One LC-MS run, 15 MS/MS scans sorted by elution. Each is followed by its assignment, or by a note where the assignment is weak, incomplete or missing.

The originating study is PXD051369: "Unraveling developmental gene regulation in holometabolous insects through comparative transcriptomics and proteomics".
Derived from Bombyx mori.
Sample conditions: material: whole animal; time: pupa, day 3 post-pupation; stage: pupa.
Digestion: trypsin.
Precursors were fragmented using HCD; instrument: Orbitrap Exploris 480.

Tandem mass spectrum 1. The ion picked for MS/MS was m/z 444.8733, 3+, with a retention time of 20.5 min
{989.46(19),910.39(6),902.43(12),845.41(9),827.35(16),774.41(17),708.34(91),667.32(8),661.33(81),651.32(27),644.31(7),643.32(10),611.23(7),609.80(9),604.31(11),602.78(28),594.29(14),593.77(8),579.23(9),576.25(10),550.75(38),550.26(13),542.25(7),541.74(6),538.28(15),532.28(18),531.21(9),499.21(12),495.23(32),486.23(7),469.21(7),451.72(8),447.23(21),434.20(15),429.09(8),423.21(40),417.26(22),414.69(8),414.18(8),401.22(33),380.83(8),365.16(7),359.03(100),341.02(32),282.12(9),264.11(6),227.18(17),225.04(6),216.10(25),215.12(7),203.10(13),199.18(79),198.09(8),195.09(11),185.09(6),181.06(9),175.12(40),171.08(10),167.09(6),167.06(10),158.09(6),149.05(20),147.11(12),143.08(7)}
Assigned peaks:
175.12  y1 +R
447.23  y4 +GNT
651.32  y6 +GF
708.34  y7 +G
845.41  y8 +H
423.21  y8++
902.43  y9 +G
451.72  y9++
989.46  y10 +S
495.23  y10++
602.78  y12++ +SQ
216.10  b3 +GAS
158.09  y1-NH3
215.12  y4-H2O++
414.69  y8-NH3++
486.23  y10-H2O++
550.26  y11-H2O++
550.75  y11-NH3++
593.77  y12-H2O++
198.09  b3-H2O
264.11  internal SGH-H2O
282.12  internal SGH
Candidates, best first:
  GASQSGHGGFGNTR (0.99)
Source protein: Calponin-homology (CH) domain-containing protein (101738621, A0A8R2AJ40) | Location: 154-167
Likely co-fragmented peptide: LC(cam)SM(ox)C(cam)EHPER, 3+, precursor 445.51. Ions: y3 401.22, y4 538.28, y5 667.32, y6 827.35

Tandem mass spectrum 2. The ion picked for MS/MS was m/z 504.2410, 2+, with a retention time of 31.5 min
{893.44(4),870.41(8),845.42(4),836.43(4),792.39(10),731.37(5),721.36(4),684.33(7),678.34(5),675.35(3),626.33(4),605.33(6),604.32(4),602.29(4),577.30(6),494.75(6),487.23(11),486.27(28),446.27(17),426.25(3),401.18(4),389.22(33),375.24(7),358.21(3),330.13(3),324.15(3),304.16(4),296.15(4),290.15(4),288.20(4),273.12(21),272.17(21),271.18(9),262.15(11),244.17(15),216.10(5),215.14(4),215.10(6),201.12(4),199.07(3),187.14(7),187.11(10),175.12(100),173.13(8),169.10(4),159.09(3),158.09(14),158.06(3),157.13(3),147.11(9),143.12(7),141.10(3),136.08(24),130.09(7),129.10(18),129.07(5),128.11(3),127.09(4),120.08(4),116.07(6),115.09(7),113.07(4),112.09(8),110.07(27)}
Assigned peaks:
175.12  y1 +R
272.17  y2 +P
684.33  y6
870.41  y7 +W
324.15  b2 +HW
158.09  y1-NH3
296.15  a2
110.07  imm(H)
112.09  imm(R-NH3)
159.09  imm(W)
Candidates, best first:
  HWEEGPPR (0.98)
Source protein: Uncharacterized protein (A0A8R2C629) | Location: 52-59

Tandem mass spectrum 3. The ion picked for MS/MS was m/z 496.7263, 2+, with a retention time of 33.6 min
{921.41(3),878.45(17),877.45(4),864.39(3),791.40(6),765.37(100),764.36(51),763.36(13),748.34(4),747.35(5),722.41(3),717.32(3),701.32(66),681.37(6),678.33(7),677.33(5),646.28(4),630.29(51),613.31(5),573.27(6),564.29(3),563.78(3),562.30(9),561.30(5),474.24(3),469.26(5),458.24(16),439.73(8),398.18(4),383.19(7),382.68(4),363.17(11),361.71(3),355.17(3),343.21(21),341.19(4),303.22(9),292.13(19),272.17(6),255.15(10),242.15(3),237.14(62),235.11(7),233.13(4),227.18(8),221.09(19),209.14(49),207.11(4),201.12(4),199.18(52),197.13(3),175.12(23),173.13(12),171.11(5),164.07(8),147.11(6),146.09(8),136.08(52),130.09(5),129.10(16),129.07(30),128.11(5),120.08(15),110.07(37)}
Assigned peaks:
175.12  y1 +R
272.17  y2 +P
646.28  y6
717.32  y7 +A
864.39  y8 +F
921.41  y9 +G
129.07  b2 +AG
255.15  y2-NH3
120.08  imm(F)
Candidates, best first:
  AGFAGDDSPR (0.90)
Source protein: Actin-4 (S5MI86) | Location: 20-29

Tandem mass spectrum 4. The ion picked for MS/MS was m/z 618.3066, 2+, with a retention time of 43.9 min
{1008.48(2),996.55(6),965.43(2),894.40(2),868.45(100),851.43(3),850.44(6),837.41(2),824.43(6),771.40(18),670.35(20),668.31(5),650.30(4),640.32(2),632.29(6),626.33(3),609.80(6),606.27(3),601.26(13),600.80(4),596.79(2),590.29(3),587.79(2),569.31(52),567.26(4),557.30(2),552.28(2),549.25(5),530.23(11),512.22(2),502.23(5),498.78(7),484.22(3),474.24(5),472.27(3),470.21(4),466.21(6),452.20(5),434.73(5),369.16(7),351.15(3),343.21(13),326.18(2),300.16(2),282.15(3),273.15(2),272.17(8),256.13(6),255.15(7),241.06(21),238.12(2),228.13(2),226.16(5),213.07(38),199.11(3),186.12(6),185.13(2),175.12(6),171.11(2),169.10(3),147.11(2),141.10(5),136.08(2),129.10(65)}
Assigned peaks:
175.12  y1 +R
632.29  y5
1008.48  y8 +FQT
228.13  b2 +VQ
609.80  p-NH3++
Candidates, best first:
  VQFQTENDVR (0.40)

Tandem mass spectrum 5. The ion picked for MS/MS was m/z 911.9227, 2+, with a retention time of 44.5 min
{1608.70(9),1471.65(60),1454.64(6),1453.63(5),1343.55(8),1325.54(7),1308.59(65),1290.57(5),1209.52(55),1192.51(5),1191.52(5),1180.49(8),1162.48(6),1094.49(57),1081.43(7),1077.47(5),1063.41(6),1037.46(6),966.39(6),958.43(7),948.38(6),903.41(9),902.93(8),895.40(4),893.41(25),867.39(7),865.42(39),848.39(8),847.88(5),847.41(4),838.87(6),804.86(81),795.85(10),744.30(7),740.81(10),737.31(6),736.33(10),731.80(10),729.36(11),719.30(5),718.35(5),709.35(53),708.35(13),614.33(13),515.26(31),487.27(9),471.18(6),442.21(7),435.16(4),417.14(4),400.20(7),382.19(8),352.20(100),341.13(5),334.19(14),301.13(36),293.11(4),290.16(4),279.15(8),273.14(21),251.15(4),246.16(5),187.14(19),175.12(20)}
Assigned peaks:
718.35  y6
865.42  y7 +F
1037.46  y9 +GD
1094.49  y10 +G
1209.52  y11 +D
1308.59  y12 +V
1471.65  y13 +Y
736.33  y13++
1608.70  y14 +H
804.86  y14++
352.20  b3 +TIH
515.26  b4 +Y
614.33  b5 +V
729.36  b6 +D
958.43  b9 +GGD
838.87  b15++
847.41  y7-H2O
848.39  y7-NH3
1077.47  y10-NH3
1191.52  y11-H2O
1290.57  y12-H2O
1453.63  y13-H2O
795.85  y14-H2O++
334.19  b3-H2O
187.14  a2
487.27  a4
902.93  p-H2O++
903.41  p-NH3++
251.15  internal IH
273.14  internal HY-CO
301.13  internal HY
400.20  internal HYV
1454.64  y13-H2O isotope
Candidates, best first:
  TIHYVDGGDFGNREDK (0.99)
Source protein: Large ribosomal subunit protein uL30 (RpL7, Q5UAT4) | Location: 245-260

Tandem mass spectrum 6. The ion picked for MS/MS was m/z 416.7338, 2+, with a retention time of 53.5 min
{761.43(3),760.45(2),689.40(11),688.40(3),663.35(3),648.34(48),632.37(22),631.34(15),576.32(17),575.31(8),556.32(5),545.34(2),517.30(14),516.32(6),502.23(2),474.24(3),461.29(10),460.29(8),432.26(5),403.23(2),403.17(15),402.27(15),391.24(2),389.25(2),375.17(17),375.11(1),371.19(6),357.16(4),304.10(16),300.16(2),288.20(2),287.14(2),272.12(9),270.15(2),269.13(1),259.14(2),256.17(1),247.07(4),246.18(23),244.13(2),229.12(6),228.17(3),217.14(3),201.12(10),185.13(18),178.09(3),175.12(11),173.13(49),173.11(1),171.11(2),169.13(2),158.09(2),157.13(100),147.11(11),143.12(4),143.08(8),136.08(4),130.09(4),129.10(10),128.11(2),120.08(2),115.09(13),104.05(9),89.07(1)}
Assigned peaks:
147.11  y1 +K
246.18  y2 +V
402.27  y4 +GV
517.30  y5 +D
648.34  y6 +M
761.43  y7 +I
185.13  b2 +AI
129.10  y1-H2O
130.09  y1-NH3
228.17  y2-H2O
157.13  a2
247.07  internal MD
256.17  internal GVV
272.12  internal DGV
304.10  internal MDG
371.19  internal DGVV
403.17  internal MDGV
104.05  imm(M)
Candidates, best first:
  AIMDGVVK (0.99)

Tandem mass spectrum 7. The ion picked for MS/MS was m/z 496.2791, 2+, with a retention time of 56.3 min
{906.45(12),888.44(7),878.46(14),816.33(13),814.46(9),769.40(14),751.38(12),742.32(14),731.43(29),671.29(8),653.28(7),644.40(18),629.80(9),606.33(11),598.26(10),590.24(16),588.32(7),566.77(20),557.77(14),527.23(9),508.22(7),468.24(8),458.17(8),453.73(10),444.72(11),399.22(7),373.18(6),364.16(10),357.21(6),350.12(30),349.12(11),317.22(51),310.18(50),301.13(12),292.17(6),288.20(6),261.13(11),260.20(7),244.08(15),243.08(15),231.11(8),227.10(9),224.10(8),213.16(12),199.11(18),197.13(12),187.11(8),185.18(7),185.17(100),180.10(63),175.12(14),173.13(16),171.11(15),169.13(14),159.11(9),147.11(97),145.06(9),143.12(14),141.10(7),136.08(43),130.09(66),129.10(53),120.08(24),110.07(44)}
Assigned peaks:
147.11  y1 +K
644.40  y6
731.43  y7 +S
878.46  y8 +M(ox)
261.13  b2 +IM(ox)
129.10  y1-H2O
130.09  y1-NH3
357.21  y7-H2O++
197.13  b2-CH4SO
Candidates, best first:
  IM(ox)SPTSLVK (0.98)

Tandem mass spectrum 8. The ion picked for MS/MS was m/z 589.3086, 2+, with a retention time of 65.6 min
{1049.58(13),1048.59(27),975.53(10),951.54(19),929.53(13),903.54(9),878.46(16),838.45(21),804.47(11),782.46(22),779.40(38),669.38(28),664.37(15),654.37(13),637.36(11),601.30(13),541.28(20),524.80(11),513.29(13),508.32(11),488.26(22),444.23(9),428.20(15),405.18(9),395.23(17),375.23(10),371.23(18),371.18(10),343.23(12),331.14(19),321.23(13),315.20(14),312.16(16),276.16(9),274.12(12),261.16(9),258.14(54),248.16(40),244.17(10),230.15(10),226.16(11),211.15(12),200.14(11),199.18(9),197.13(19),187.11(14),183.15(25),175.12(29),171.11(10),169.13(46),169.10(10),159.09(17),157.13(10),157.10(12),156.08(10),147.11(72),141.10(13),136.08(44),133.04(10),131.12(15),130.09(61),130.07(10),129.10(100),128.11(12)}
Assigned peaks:
147.11  y1 +K
276.16  y2 +E
375.23  y3 +V
664.37  y6 +AAF
779.40  y7 +D
878.46  y8 +V
975.53  y9 +P
488.26  y9++
129.10  y1-H2O
130.09  y1-NH3
258.14  y2-H2O
312.16  internal PVD
405.18  internal DAAF
601.30  internal PVDAAF
Candidates, best first:
  TTPVDAAFVEK (0.99)
Likely co-fragmented peptide: KPLC(cam)GIIFTK, 2+, precursor 588.84. Ions: b2 226.16, y2 248.16, y3 395.23, b6 669.38, b7 782.46, y7 838.45, b8 929.53, y8 951.54, y9 1048.59

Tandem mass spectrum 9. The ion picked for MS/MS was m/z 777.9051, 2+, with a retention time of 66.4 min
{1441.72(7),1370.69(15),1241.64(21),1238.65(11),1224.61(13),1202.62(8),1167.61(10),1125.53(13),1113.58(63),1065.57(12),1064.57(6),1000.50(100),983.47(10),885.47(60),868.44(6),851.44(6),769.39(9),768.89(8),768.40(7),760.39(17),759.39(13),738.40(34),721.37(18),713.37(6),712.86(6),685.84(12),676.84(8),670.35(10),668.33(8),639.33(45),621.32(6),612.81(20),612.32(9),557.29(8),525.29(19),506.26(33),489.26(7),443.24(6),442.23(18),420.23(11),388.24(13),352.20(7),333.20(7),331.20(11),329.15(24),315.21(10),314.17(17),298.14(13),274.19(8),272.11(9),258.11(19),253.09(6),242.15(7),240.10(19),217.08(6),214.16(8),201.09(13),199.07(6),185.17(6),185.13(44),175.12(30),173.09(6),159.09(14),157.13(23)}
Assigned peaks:
175.12  y1 +R
274.19  y2 +V
525.29  y4 +HN
639.33  y5 +N
738.40  y6 +V
885.47  y7 +F
443.24  y7++
1000.50  y8 +D
1113.58  y9 +L
1241.64  y10 +Q
621.32  y10++
1370.69  y11 +E
685.84  y11++
1441.72  y12 +A
721.37  y12++
185.13  b2 +IA
314.17  b3 +E
442.23  b4 +Q
670.35  b6 +LD
983.47  y8-NH3
1224.61  y10-NH3
612.32  y10-H2O++
612.81  y10-NH3++
676.84  y11-H2O++
712.86  y12-NH3++
157.13  a2
768.89  p-H2O++
769.39  p-NH3++
173.09  internal AE-CO
201.09  internal AE
214.16  internal QL-CO
240.10  internal EQ-H2O
242.15  internal QL
258.11  internal EQ
329.15  internal AEQ
Candidates, best first:
  IAEQLDFVNHNVR (0.99)
Source protein: EF-hand domain-containing protein (101746062, A0A8R2AKI3) | Location: 76-88

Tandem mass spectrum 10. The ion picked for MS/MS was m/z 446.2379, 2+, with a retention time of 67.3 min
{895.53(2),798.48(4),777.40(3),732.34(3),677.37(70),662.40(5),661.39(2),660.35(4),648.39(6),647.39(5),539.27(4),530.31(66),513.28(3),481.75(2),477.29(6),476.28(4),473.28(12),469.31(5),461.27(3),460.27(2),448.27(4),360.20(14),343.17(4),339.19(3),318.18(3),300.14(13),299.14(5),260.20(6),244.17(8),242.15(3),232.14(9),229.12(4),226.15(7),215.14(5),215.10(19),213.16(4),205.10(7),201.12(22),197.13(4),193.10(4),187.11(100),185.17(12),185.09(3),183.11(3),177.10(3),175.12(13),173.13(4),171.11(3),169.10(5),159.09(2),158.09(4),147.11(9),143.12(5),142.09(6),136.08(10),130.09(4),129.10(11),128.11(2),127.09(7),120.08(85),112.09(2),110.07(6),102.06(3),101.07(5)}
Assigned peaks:
175.12  y1 +R
232.14  y2 +G
360.20  y3 +Q
473.28  y4 +L
530.31  y5 +G
677.37  y6 +F
339.19  y6++
215.10  b2 +DV
158.09  y1-NH3
343.17  y3-NH3
513.28  y5-NH3
660.35  y6-NH3
187.11  a2
143.12  internal GL-CO
171.11  internal GL
177.10  internal FG-CO
205.10  internal FG
242.15  internal LQ
318.18  internal FGL
101.07  imm(Q)
112.09  imm(R-NH3)
120.08  imm(F)
Candidates, best first:
  DVFGLQGR (0.99)
Source protein: Phenoloxidase-activating factor 2 (733001, Q1HPQ5) | Location: 279-286

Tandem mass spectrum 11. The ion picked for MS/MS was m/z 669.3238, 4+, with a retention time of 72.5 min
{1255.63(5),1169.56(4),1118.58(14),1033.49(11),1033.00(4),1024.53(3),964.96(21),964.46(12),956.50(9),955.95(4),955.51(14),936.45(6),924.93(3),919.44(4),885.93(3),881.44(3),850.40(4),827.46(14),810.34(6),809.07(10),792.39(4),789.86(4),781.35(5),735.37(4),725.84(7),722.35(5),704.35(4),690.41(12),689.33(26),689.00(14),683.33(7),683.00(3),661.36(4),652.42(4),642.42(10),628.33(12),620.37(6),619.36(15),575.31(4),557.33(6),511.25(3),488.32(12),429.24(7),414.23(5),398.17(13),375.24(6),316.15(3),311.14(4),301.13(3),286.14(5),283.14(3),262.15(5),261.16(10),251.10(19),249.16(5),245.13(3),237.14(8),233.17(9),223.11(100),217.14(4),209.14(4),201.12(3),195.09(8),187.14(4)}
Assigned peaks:
262.15  y2 +SR
375.24  y3 +I
488.32  y4 +L
619.36  y5 +M
690.41  y6 +A
827.46  y7 +H
414.23  y7++
955.51  y8 +Q
1118.58  y9 +Y
1255.63  y10 +H
628.33  y10++
792.39  y13++ +DNV
964.46  y17++
1033.00  y18++ +H
689.00  y18+++
251.10  b2 +SY
398.17  b3 +F
511.25  b4 +L
245.13  y2-NH3
955.95  y17-NH3++
223.11  a2
195.09  internal HG
201.12  internal IS
209.14  internal VH-CO
233.17  internal FL-CO
237.14  internal VH
261.16  internal FL
283.14  internal YF-CO
301.13  internal HY
311.14  internal YF
689.33  y18+++ isotope
964.96  y17++ isotope
Candidates, best first:
  SYFLVHGTADDNVHYQHAMLISR (0.90)

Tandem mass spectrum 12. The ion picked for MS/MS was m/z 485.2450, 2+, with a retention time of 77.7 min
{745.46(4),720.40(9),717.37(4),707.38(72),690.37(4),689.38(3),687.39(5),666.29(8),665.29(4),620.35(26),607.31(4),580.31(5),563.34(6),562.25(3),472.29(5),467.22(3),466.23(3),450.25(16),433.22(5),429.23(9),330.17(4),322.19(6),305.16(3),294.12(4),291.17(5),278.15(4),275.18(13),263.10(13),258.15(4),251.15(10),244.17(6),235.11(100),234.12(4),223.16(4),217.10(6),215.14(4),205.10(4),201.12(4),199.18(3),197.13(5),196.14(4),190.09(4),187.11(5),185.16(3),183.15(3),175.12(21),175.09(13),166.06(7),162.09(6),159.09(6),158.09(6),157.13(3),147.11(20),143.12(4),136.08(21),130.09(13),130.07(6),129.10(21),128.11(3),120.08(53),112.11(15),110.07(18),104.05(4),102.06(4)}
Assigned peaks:
175.12  y1 +R
322.19  y2 +F
450.25  y3 +Q
563.34  y4 +I
620.35  y5 +G
707.38  y6 +S
263.10  b2 +DF
158.09  y1-NH3
305.16  y2-NH3
433.22  y3-NH3
689.38  y6-H2O
690.37  y6-NH3
235.11  a2
258.15  internal SGI
120.08  imm(F)
Candidates, best first:
  DFSGIQFR (0.99)

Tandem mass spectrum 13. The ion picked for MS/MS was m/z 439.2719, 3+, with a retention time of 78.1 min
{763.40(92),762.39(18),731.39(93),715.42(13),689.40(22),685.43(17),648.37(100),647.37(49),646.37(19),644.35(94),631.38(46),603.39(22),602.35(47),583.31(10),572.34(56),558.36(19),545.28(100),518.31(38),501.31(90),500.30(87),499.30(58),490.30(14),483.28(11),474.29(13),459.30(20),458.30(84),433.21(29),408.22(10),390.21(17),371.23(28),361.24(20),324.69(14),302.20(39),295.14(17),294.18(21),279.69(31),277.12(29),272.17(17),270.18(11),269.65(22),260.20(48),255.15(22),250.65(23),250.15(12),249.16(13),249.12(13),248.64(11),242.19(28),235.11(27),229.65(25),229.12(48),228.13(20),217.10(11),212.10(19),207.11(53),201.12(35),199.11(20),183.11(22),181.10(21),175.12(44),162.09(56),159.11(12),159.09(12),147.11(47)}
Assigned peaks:
147.11  y1 +K
260.20  y2 +L
361.24  y3 +T
229.65  y4++ +P
572.34  y5 +N
685.43  y6 +I
242.19  b2 +LK
371.23  b3 +E
631.38  b5 +FI
603.39  a5
390.21  internal EFI
Candidates, best first:
  LKEFIINPTLK (0.50)
  LKEFIINPTIK (0.50)

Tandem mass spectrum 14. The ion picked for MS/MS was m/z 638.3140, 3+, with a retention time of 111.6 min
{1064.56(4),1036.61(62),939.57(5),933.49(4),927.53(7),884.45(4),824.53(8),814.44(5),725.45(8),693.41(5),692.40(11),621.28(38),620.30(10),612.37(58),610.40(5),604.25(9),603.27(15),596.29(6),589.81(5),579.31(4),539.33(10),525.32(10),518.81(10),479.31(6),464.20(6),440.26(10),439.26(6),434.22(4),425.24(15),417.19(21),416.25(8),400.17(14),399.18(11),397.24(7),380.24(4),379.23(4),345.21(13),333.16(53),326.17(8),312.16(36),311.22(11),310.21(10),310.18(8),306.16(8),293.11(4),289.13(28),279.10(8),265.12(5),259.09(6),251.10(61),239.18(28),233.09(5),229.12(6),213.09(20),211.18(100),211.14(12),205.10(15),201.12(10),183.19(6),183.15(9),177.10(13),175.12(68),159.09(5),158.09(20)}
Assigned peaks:
310.18  y2 +YK
814.44  y6
927.53  y7 +L
1064.56  y8 +H
589.81  y9++ +N
279.10  b2 +DY
251.10  a2
Candidates, best first:
  DYEEVVNHLYEVLYK (0.90)
Source protein: Presequence protease, mitochondrial (A0A8R2AIX7) | Location: 641-655

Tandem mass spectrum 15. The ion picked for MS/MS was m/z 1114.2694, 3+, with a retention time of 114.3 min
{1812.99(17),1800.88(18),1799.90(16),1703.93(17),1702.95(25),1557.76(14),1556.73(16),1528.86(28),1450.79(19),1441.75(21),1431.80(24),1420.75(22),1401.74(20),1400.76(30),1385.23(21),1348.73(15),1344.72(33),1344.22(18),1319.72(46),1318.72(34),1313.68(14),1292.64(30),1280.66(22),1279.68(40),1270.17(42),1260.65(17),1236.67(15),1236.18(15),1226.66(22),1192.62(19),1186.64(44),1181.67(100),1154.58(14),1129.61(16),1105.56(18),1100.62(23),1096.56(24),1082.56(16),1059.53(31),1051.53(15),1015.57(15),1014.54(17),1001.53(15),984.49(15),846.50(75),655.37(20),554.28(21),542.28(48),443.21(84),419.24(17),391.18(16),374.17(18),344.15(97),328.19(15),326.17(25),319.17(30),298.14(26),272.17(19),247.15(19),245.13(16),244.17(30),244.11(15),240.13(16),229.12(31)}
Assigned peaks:
1181.67  y11
1318.72  y12 +H
1431.80  y13 +L
1702.95  y16 +GTI
344.15  b3 +DVE
443.21  b4 +V
542.28  b5 +V
655.37  b6 +L
328.19  y6-NH3++
1226.66  y23-H2O++
1270.17  y24-H2O++
1319.72  y12 isotope
Candidates, best first:
  DVEVVLESVNNNNIVGTILHPQGNIAEALLR (0.90)
Source protein: Staphylococcal nuclease domain-containing protein 1 (Tudor-SN, D9N4J4) | Location: 245-275